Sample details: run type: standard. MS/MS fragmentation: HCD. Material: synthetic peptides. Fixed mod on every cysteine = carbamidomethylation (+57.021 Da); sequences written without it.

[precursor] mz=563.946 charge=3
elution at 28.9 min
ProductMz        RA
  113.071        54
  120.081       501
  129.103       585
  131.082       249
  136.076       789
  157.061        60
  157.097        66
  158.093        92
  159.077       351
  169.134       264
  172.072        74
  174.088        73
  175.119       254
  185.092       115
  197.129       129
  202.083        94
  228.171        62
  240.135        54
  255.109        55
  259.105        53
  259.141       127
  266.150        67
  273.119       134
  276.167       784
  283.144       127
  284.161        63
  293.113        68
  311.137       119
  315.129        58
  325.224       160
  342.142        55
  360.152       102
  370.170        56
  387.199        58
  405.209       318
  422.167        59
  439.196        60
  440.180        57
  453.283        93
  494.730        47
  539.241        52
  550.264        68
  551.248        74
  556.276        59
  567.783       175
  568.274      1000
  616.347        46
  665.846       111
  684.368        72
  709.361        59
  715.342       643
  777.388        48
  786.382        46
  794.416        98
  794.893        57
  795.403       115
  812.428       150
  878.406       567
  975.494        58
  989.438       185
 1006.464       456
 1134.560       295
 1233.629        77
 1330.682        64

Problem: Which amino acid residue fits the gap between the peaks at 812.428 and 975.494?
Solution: The peaks are 163.066 apart, matching tyrosine (Y) with residue mass 163.063.

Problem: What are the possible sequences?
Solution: TGNSPVKQYFYETR [high]

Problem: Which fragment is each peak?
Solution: [(568.27, "y4"), (136.08, "immonium Y"), (276.17, "y2"), (715.34, "y5"), (878.41, "y6"), (120.08, "immonium F"), (1006.46, "y7"), (159.08, "b2"), (405.21, "y3"), (1134.56, "y8"), (169.13, "int(PV-CO)"), (175.12, "y1"), (131.08, "a2"), (989.44, "y7-NH3"), (567.78, "y8++"), (325.22, "int(PVK)"), (812.43, "b8"), (273.12, "b3"), (197.13, "int(PV)"), (259.14, "y2-NH3"), (283.14, "int(YF-CO)"), (311.14, "int(YF)"), (185.09, "int(SP)"), (795.40, "b8-NH3"), (665.85, "y10++"), (360.15, "b4"), (794.42, "b8-H2O"), (202.08, "int(NS)"), (453.28, "int(PVKQ)"), (158.09, "y1-NH3"), (1233.63, "y9"), (172.07, "int(GN)"), (551.25, "y4-NH3"), (174.09, "int(NS-CO)"), (684.37, "b7"), (550.26, "y4-H2O"), (293.11, "int(YE)"), (266.15, "int(SPV-H2O)"), (157.10, "int(SP-CO)"), (1330.68, "y10"), (284.16, "int(SPV)"), (228.17, "int(VK)"), (439.20, "b5-H2O"), (709.36, "y11++"), (556.28, "b6"), (975.49, "b9"), (387.20, "y3-H2O"), (794.89, "y13++"), (440.18, "b5-NH3"), (255.11, "b3-H2O"), (342.14, "b4-H2O"), (259.11, "int(GNS)"), (494.73, "y7-H2O++"), (616.35, "int(PVKQY)"), (786.38, "y13-NH3++")]

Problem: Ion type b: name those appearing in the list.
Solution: b2, b3, b4, b6, b7, b8 and b9.

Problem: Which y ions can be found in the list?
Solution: y1, y2, y3, y4, y5, y6, y7, y8, y9, y10, y11 and y13.